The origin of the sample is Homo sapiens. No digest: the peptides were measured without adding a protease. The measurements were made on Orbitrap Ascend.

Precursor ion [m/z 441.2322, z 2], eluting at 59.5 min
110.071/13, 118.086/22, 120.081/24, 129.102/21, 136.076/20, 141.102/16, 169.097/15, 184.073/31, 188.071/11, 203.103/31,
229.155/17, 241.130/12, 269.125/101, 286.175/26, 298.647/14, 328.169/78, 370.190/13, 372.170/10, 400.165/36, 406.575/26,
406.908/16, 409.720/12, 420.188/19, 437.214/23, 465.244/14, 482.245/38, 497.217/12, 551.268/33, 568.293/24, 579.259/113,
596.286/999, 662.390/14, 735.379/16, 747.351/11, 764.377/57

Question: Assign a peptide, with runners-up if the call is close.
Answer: MPVPGNPAV - high

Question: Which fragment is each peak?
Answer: {"y1": 118.086, "int(PA-CO)": 141.102, "int(PA)": 169.097, "int(PGN)": 269.125, "y3": 286.175, "b3": 328.169, "int(PGNPA)": 437.214, "int(PVPGN)": 465.244, "b5": 482.245, "a6": 568.293, "b6-NH3": 579.259, "b6": 596.286, "b8-NH3": 747.351, "b8": 764.377}

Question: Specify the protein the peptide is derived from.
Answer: RNA-binding protein 12 (RBM12, Q9NTZ6), residues 641 to 649.